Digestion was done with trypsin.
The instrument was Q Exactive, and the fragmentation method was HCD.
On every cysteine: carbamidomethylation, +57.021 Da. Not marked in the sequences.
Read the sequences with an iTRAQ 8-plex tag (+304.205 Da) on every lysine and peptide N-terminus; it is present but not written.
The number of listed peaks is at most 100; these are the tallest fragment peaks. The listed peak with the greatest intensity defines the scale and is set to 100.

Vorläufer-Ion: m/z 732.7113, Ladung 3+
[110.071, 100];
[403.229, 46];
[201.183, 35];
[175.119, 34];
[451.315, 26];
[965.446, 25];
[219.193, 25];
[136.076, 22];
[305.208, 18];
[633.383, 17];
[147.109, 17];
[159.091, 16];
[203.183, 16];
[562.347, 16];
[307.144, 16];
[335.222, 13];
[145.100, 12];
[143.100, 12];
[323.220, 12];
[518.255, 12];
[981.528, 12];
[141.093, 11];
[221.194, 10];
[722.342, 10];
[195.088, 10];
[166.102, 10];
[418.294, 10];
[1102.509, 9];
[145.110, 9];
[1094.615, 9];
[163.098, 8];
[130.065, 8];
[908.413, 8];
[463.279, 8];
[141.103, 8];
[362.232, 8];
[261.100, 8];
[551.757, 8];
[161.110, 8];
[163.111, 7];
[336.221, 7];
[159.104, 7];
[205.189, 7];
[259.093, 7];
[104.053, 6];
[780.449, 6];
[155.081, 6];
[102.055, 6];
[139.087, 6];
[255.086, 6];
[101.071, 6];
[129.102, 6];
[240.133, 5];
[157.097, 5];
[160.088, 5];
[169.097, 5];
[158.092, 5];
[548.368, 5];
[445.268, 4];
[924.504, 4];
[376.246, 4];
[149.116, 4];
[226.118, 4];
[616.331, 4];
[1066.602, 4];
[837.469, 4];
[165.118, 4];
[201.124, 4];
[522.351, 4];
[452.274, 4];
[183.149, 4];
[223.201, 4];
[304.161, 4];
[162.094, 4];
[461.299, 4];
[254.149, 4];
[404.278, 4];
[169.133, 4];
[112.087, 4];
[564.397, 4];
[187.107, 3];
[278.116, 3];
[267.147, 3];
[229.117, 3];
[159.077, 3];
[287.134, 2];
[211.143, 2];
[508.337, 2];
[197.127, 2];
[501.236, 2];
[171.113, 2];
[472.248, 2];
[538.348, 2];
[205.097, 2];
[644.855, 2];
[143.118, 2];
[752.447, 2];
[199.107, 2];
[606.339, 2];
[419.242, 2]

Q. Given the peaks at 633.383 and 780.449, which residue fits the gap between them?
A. Observed 147.066, residue mass 147.068, matched to phenylalanine (F).

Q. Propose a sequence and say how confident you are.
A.
- GTVAFGSGLHGWGFN[Deamidated]VER: confident, 99%

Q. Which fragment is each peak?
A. 175.119: y1, 304.161: y2, 403.229: y3, 518.255: y4, 722.342: y6, 908.413: y7, 965.446: y8, 1102.509: y9, 551.757: y9++, 362.232: b1, 463.279: b2, 562.347: b3, 633.383: b4, 780.449: b5, 837.469: b6, 924.504: b7, 981.528: b8, 1094.615: b9, 616.331: b10++, 644.855: b11++, 158.092: y1-NH3, 287.134: y2-NH3, 501.236: y4-NH3, 445.268: b2-H2O, 143.118: VA-CO internal, 171.113: VA internal, 195.088: HG internal, 201.124: TV internal, 205.097: FG internal, 229.117: VE internal, 102.055: E immonium, 110.071: H immonium, 112.087: R-NH3 immonium, 159.091: W immonium

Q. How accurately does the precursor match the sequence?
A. The calculated m/z equals 732.7095; accordingly, the error equals +2.5 ppm.

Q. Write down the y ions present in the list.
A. y1, y2, y3, y4, y6, y7, y8 and y9.

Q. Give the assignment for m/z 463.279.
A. The ion observed at m/z 463.279 is b2. It represents the first 2 residues (GT), charge 1+.

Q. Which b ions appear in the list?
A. b1, b2, b3, b4, b5, b6, b7, b8, b9, b10 and b11.